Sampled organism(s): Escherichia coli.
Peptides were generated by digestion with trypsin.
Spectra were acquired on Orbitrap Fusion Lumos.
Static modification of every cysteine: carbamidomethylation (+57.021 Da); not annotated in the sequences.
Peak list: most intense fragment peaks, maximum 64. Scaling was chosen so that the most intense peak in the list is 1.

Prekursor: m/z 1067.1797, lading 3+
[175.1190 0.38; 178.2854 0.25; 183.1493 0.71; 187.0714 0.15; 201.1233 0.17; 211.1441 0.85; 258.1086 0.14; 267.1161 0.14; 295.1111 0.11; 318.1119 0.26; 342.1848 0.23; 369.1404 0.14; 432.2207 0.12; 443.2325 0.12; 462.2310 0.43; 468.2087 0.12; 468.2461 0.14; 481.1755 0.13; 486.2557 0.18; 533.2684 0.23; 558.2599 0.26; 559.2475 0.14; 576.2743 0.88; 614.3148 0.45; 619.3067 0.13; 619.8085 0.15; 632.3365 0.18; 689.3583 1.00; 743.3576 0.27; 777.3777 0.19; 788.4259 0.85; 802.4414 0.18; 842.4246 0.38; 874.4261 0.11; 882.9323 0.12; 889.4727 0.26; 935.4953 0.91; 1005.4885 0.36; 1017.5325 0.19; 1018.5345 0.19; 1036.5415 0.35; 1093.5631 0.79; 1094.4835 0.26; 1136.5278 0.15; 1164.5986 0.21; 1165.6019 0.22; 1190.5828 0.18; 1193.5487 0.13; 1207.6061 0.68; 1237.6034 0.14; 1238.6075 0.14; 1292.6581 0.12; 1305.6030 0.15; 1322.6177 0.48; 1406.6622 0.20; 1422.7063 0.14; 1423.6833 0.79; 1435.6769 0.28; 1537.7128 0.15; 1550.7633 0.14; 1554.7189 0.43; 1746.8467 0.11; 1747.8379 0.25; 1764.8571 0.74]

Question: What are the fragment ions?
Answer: 175.1190 = y1, 462.2310 = y4, 576.2743 = y5, 689.3583 = y6, 788.4259 = y7, 935.4953 = y8, 468.2461 = y8²⁺, 1036.5415 = y9, 1093.5631 = y10, 1207.6061 = y11, 1423.6833 = y13, 1554.7189 = y14, 1764.8571 = y16, 882.9323 = y16²⁺, 486.2557 = b4, 614.3148 = b5, 743.3576 = b6, 842.4246 = b7, 1005.4885 = b8, 1136.5278 = b9, 1193.5487 = b10, 1435.6769 = b12, 558.2599 = y5-H2O, 559.2475 = y5-NH3, 1018.5345 = y9-H2O, 1190.5828 = y11-NH3, 1305.6030 = y12-NH3, 1406.6622 = y13-NH3, 1746.8467 = y16-H2O, 1747.8379 = y16-NH3, 874.4261 = y16-NH3²⁺, 201.1233 = a2, 183.1493 = internal-IP-CO, 187.0714 = internal-GE, 211.1441 = internal-IP, 258.1086 = internal-EQ, 267.1161 = internal-YM-CO, 295.1111 = internal-YM, 318.1119 = internal-MGE, 342.1848 = internal-PLM, 443.2325 = internal-PLMT, 481.1755 = internal-YMGE

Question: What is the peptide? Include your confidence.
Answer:
* DIKEQEVYMGEIPLMTDNGTFVINGTER 99%

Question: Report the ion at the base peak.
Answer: The signal at m/z 689.3583 is annotated y6: the last 6 residues (INGTER), charge 1+.

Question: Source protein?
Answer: DNA-directed RNA polymerase subunit beta (rpoB, P0A8V4), residues 116 to 143.

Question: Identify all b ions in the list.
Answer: b4, b5, b6, b7, b8, b9, b10 and b12.